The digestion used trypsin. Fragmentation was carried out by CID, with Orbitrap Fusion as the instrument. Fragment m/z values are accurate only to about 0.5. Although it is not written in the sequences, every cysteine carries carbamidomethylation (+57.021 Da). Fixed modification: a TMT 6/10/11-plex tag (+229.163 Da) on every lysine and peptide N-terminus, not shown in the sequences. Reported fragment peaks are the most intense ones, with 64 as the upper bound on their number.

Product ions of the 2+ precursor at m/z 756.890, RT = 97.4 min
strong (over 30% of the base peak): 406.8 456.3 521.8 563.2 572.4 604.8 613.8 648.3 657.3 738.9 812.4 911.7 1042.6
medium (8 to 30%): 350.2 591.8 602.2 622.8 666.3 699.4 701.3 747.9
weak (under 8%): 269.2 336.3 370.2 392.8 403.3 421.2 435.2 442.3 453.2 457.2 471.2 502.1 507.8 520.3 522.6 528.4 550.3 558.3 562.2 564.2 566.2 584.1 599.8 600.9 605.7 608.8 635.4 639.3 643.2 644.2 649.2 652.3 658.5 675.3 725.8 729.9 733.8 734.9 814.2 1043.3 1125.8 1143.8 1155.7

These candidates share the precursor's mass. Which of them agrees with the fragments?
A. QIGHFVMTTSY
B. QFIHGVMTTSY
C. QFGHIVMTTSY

Option C: QFGHIVMTTSY. Number of matched b and y ions: 17 for A, 16 for B and 19 for C.

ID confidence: high
Peak identities:
269.2,y2
370.2,y3
406.8,b5²⁺
453.2,y4-H2O
456.3,b6²⁺
471.2,y4
521.8,b7²⁺
562.2,b3
572.4,b8²⁺
602.2,y5
622.8,b9²⁺
666.3,b10²⁺
699.4,b4
701.3,y6
747.9,precursor-H2O²⁺
812.4,b5
1042.6,b7